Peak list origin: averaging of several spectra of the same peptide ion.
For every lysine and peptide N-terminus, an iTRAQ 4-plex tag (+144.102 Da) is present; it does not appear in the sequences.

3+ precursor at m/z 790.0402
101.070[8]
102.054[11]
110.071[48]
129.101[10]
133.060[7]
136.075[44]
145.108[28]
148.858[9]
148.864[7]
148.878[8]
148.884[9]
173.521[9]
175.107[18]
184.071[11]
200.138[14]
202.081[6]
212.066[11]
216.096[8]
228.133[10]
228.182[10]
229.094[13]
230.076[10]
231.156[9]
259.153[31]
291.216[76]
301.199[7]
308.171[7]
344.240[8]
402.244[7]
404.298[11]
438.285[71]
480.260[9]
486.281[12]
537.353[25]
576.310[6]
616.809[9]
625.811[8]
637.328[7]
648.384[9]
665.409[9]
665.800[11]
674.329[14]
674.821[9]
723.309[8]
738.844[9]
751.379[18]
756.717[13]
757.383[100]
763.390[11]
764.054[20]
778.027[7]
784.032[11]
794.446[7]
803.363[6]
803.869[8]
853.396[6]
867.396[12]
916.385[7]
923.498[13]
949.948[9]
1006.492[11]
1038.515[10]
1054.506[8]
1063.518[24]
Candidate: NINT(ph)FRSGTDDEEQVFK, probability 55%; NINTFRS(ph)GTDDEEQVFK, probability 40%
Peak identities, assuming the first:
Q immonium	101.070
E immonium	102.054
intact tag	145.108
internal-IN-CO	200.138
internal-IN	228.133
a1	231.156
b1	259.153
y1	291.216
a2	344.240
y2	438.285
b7-H3PO4(2+)	480.260
b3	486.281
y3	537.353
b10-H3PO4(2+)	616.809
y4-NH3	648.384
y4	665.409
b10(2+)	665.800
b11-H3PO4(2+)	674.329
b11-H3PO4(2+) isotope	674.821
b11(2+)	723.309
b12-H3PO4(2+)	738.844
precursor-H3PO4(3+)	757.383
precursor-H2O(3+)	784.032
y5	794.446
b13-H3PO4(2+)	803.363
b13-H3PO4(2+) isotope	803.869
b14-H3PO4(2+)	867.396
b14(2+)	916.385
y6	923.498
y15-H3PO4(2+)	949.948
y16-H3PO4(2+)	1006.492
y7	1038.515

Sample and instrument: The sample was prepared from Plasmodium falciparum. Fragmentation | HCD.